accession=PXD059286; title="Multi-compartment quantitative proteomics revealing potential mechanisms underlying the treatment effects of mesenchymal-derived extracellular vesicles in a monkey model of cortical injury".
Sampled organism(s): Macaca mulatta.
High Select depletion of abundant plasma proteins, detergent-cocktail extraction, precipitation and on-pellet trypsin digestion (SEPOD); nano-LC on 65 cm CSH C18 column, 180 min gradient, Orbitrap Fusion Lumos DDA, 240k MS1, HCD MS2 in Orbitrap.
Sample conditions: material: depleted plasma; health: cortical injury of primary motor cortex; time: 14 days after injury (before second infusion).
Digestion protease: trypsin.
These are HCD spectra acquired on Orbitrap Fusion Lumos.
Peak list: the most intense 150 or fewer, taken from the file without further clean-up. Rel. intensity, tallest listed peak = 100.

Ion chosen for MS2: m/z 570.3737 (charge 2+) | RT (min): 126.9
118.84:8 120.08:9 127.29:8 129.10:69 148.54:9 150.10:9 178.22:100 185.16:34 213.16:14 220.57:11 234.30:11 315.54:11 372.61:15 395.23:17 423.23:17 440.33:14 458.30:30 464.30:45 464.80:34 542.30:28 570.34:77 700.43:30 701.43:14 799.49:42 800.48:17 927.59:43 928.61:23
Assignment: LVKVLEPTLK (prob. 0.90)
Molecular formula: C54H98N12O14
Calculated mass: 1138.7325 Da
Matched intensity: 50%
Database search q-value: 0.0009
From protein: Vitamin D-binding protein (GC, F6WR51)
Location: 377-386
Observed mass: 1138.733 Da
Termini: one end was not made by the enzyme
Order taken from the database: L1-V2, L5-E6, P7-K10
Fragment matches: y1-H2O = 129.10, y8^2 = 464.30, y8 = 927.59, y7 = 799.49, a2 = 185.16, y8^2+i = 464.80, y6 = 700.43, y4 = 458.30, b4 = 440.33, b2 = 213.16, y6+i = 701.43